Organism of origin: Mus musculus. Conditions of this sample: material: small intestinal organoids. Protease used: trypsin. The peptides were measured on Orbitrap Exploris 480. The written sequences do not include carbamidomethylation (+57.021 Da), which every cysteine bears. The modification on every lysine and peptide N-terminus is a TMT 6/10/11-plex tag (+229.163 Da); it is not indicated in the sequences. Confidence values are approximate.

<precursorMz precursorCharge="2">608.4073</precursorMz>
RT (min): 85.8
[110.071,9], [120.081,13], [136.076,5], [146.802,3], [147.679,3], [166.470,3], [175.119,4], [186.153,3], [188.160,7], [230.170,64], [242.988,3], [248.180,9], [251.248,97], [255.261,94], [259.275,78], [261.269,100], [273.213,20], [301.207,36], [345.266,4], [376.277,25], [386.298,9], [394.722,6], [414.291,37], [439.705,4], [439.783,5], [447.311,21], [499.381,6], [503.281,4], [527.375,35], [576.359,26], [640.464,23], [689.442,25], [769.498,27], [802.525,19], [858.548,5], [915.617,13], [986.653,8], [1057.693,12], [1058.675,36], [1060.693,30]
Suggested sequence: ALLLEAK
Chance of being right: 0.99
Mods: only the fixed ones | Precursor mass error: -0.3 ppm | Matched intensity: 41% | Bond coverage: 6 of 6 | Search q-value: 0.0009 | Species: Mus musculus | Order not shown by the fragments: none
Fragment assignments:
* 230.170 = tag ion
* 273.213 = a1
* 301.207 = b1
* 376.277 = y1
* 386.298 = a2
* 414.291 = b2
* 447.311 = y2
* 499.381 = a3
* 527.375 = b3
* 576.359 = y3
* 640.464 = b4
* 689.442 = y4
* 769.498 = b5
* 802.525 = y5
* 915.617 = y6